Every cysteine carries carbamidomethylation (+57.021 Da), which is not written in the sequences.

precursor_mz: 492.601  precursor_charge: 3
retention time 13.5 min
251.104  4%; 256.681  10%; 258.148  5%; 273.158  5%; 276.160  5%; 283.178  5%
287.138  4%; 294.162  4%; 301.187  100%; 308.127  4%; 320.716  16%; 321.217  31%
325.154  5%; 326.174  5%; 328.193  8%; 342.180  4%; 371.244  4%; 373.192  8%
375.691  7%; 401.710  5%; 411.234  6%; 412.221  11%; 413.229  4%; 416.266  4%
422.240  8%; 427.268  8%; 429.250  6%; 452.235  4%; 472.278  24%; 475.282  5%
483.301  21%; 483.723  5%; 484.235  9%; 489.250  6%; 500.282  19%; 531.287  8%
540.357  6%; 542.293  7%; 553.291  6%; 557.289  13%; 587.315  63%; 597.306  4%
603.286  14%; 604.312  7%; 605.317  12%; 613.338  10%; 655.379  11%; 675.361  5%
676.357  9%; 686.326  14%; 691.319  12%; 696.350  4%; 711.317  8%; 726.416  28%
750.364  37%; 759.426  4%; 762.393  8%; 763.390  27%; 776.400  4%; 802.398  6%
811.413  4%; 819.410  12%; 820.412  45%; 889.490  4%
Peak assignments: 301.19 [y3+ +PGK] | 429.25 [y4+ +Q] | 500.28 [y5+ +A] | 587.32 [y6+ +S] | 294.16 [y6++] | 375.69 [y7++ +Y] | 427.27 [b4+] | 540.36 [b5+ +I] | 655.38 [b6+ +D] | 328.19 [b6++] | 726.42 [b7+ +A] | 889.49 [b8+ +Y] | 283.18 [y3-H2O+] | 411.23 [y4-H2O+] | 412.22 [y4-NH3+] | 251.10 [int(YS)]
Peptide call: LKGQIDAYSAQPGK
Est. probability: 99%
PTMs: none; Elemental formula: C65H106N18O21; Backbone bonds with an ion: 8 of 13; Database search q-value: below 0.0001; Measured neutral mass: 1474.781 Da

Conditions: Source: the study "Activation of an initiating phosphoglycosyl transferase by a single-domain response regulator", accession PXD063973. The origin of the sample is Myxococcus xanthus DK 1622. Conditions of this sample: strain: DK1622 background; material: cells. The digest was prepared with trypsin. Data were collected with HCD fragmentation on Orbitrap Exploris 480.